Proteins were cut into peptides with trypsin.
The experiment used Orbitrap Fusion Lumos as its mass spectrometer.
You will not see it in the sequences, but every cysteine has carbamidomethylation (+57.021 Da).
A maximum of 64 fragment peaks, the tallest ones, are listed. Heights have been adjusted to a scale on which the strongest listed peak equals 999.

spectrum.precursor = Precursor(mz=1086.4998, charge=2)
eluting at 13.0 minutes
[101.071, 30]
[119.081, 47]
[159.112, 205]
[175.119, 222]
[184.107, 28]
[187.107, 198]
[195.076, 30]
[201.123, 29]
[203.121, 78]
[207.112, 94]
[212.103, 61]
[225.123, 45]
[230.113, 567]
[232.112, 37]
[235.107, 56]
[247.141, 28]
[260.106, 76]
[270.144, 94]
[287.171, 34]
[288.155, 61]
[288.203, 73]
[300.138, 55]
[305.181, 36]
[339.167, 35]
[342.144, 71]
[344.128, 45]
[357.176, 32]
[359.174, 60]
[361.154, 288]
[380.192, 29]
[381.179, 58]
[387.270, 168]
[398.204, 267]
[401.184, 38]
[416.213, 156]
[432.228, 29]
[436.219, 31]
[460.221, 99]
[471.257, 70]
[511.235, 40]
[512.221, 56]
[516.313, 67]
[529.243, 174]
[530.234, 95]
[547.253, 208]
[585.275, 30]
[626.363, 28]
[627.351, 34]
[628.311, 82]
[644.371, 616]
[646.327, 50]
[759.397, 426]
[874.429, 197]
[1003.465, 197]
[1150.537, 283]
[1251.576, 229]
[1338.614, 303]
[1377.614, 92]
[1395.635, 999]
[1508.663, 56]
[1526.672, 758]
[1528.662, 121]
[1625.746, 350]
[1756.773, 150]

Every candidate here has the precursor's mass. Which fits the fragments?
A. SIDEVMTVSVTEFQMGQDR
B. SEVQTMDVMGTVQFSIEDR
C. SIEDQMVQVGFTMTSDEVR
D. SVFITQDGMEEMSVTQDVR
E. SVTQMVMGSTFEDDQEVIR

E

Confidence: confident
Fragment annotation:
- 101.071: imm(Q)
- 159.112: a2+
- 175.119: y1+
- 187.107: b2+
- 201.123: internal-VT
- 212.103: internal-TQ-H2O
- 230.113: internal-TQ
- 232.112: internal-QM-CO
- 260.106: internal-QM
- 270.144: b3-H2O+
- 288.155: b3+
- 288.203: y2+
- 339.167: internal-QEV-H2O
- 357.176: internal-QEV
- 359.174: internal-QMV
- 361.154: internal-TQM
- 387.270: y3+
- 398.204: b4-H2O+
- 416.213: b4+
- 460.221: internal-VTQM
- 516.313: y4+
- 529.243: b5-H2O+
- 547.253: b5+
- 626.363: y5-H2O+
- 627.351: y5-NH3+
- 628.311: b6-H2O+
- 644.371: y5+
- 646.327: b6+
- 759.397: y6+
- 874.429: y7+
- 1003.465: y8+
- 1150.537: y9+
- 1251.576: y10+
- 1338.614: y11+
- 1377.614: y12-H2O+
- 1395.635: y12+
- 1508.663: y13-H2O+
- 1526.672: y13+
- 1625.746: y14+
- 1756.773: y15+